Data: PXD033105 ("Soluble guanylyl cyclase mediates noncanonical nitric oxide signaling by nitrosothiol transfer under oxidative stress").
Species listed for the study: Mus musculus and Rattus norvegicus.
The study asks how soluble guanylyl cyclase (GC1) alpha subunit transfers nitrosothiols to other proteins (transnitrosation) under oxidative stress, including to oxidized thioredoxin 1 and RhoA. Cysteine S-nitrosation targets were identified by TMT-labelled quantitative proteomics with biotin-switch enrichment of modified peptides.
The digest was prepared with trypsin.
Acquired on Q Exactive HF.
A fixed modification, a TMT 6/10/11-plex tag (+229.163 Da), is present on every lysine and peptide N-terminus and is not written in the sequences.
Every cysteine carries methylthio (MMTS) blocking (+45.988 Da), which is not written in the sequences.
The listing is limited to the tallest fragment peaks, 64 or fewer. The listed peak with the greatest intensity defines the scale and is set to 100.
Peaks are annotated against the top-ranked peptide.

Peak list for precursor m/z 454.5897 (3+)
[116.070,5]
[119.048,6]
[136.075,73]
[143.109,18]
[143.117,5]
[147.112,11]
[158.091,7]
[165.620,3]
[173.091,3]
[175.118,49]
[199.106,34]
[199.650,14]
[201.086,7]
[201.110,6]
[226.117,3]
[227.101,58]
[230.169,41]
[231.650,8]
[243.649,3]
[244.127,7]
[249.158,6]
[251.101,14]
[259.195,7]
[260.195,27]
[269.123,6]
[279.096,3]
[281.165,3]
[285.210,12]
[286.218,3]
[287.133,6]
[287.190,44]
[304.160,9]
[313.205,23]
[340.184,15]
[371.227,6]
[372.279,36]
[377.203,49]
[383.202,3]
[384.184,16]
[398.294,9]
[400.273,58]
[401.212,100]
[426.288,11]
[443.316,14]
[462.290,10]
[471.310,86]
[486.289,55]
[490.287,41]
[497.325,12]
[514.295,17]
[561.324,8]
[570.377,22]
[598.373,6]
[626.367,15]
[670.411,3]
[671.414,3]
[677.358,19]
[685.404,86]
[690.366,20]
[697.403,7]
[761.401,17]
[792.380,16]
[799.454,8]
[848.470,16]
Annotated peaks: 175.118 -> y(1)+ +R; 304.160 -> y(2)+ +E; 401.212 -> y(3)+ +P; 201.110 -> y(3)++; 514.295 -> y(4)+ +L; 677.358 -> y(5)+ +Y; 792.380 -> y(6)+ +D; 287.190 -> b(1)+ +G; 400.273 -> b(2)+ +I; 471.310 -> b(3)+ +A; 570.377 -> b(4)+ +V; 685.404 -> b(5)+ +D; 848.470 -> b(6)+ +Y; 158.091 -> y(1)-NH3+; 287.133 -> y(2)-NH3+; 383.202 -> y(3)-H2O+; 384.184 -> y(3)-NH3+; 259.195 -> a(1)+; 372.279 -> a(2)+; 443.316 -> a(3)+; 199.106 -> int. PE-CO; 227.101 -> int. PE; 251.101 -> int. DY-CO; 279.096 -> int. DY; 340.184 -> int. LPE; 136.075 -> immonium Y; 230.169 -> cleaved tag
Top hit: GIAVDYLPER (prob. 99%)
Modified residues: only the fixed ones | Calculated mass: 1360.7554 Da | Intensity explained: 65% | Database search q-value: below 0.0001 | Order taken from the database: none